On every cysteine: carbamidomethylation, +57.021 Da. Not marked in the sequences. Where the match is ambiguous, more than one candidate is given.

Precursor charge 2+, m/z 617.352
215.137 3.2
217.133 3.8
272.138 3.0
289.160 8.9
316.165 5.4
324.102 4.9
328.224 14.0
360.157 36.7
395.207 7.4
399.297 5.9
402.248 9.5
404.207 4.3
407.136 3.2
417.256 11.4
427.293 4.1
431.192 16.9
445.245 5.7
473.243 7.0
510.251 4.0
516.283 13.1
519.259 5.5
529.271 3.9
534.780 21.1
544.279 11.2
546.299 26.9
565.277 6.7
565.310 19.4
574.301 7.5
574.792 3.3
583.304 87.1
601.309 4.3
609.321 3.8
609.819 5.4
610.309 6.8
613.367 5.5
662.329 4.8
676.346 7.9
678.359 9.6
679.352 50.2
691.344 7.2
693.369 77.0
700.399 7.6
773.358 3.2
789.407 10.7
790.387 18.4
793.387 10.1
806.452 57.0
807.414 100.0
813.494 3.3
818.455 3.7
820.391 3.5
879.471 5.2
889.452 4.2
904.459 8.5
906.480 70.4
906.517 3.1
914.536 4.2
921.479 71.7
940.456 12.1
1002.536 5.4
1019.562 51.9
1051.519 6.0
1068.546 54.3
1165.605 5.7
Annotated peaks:
289.16,y2
402.25,y3
565.31,y4
679.35,y5
807.41,y6
404.21,y6²⁺
906.48,y7
1019.56,y8
215.14,b2
328.22,b3
427.29,b4
272.14,y2-NH3
662.33,y5-NH3
790.39,y6-NH3
889.45,y7-NH3
1002.54,y8-NH3
399.30,a4
519.26,QNYI internal
Best candidate: TILVQNYINR
How sure: 0.99
Modified residues: none
Elemental formula: C55H92N16O16
Calculated monoisotopic mass: 1232.6877 Da
Intensity explained: 36%
Bond coverage: 7 of 9
Neutral mass: 1232.689 Da

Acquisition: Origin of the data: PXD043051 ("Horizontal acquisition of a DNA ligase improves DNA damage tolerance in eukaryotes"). Organism(s): Adineta vaga. The sample: material: whole animal soluble protein extract. The peptides result from digestion with trypsin. The data come from timsTOF Pro.